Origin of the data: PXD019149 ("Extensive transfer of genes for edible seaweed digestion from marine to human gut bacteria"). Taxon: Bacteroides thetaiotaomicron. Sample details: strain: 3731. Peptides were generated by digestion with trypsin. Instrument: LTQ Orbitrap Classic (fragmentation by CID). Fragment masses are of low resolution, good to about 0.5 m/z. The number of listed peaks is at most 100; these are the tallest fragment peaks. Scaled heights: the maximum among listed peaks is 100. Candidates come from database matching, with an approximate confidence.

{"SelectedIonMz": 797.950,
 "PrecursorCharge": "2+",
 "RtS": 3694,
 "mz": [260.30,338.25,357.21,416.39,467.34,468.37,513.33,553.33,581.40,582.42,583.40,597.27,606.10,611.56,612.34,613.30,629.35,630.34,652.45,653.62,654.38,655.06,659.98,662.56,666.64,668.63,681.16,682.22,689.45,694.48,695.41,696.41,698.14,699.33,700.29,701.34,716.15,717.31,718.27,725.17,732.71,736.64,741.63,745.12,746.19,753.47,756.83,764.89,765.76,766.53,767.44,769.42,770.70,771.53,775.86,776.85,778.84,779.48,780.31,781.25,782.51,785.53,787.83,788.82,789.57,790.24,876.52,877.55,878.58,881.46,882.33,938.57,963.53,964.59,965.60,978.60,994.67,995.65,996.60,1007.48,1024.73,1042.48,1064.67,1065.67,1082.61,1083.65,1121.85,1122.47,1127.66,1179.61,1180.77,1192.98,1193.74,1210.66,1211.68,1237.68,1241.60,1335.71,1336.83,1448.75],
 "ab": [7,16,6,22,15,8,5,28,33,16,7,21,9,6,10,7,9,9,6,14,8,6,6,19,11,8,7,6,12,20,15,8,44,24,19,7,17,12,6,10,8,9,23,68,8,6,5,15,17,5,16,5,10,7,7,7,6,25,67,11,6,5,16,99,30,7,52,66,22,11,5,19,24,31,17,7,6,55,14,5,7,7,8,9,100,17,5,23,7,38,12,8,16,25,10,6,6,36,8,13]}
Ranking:
  ISALQSGGNTLHGVLK (0.99)
PTMs: none; Calculated mass: 1593.8839 Da; Bonds covered: 13 of 15; Measured neutral mass: 1593.885 Da; Termini: one end was not made by the enzyme; Residues whose order the peaks leave open: T10-L11, G13-V14
Peak identities: 260.30 (y2) | 357.21 (a4) | 416.39 (y4) | 513.33 (b5) | 553.33 (y5) | 606.10 (y12++) | 629.35 (a7) | 662.56 (y13++) | 698.14 (y14++) | 741.63 (y15++) | 767.44 (y7) | 788.82 (prec-H2O++) | 881.46 (y8) | 882.33 (y8 13C) | 938.57 (y9) | 978.60 (y10-NH3) | 995.65 (y10) | 996.60 (y10 13C) | 1042.48 (b11) | 1064.67 (y11-H2O) | 1082.61 (y11) | 1083.65 (y11 13C) | 1179.61 (b12) | 1180.77 (b12 13C) | 1210.66 (y12) | 1211.68 (y12 13C) | 1335.71 (b14) | 1336.83 (b14 13C) | 1448.75 (b15)